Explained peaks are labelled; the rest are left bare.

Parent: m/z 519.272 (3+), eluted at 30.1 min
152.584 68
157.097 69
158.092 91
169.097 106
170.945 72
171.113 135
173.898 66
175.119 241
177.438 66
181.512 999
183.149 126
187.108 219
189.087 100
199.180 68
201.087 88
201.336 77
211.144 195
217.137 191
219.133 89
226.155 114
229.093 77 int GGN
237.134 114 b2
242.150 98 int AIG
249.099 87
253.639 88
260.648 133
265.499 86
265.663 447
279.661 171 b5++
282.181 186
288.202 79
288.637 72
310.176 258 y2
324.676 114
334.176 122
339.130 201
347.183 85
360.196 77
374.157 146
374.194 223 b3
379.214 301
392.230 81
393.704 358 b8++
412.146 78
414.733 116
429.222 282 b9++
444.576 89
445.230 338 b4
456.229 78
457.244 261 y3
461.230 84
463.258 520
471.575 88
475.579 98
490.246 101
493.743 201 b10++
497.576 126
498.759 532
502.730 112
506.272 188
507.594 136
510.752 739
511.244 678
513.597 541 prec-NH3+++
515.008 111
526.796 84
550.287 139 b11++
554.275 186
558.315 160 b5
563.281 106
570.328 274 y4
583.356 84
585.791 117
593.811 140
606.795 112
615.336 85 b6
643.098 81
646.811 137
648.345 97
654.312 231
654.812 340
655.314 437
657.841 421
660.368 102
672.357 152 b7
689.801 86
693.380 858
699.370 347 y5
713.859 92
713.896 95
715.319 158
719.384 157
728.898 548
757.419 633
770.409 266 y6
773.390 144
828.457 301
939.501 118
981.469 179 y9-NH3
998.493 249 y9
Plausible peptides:
- VHHAIGGNAEIFYK, 0.99
Formula: C72H106N20O19
Monoisotopic mass: 1554.7943 Da
Bonds covered: 11 of 13
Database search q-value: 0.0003
Protein: Aminoglycoside phosphotransferase domain-containing protein (CHLRE_07g334350v5, A0A2K3DK39)
Protein's organism: Chlamydomonas reinhardtii
Observed mass: 1554.794 Da

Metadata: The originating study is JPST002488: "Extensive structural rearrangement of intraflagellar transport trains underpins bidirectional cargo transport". Organism: Chlamydomonas reinhardtii. The sample: strain: CC-4422 (dhc1b-3, mt+); genotype: dhc1b-3 temperature-sensitive dynein-2 heavy chain mutant; material: cilia; treatment: 34 °C for 10 hours, in situ DSSO cross-linking; medium: Tris-acetate-phosphate (TAP); extract: DSSO cross-linked peptides, size exclusion chromatography fraction; fraction: SEC B12. Enzyme used for proteolysis: trypsin. MS instrument: Orbitrap Eclipse.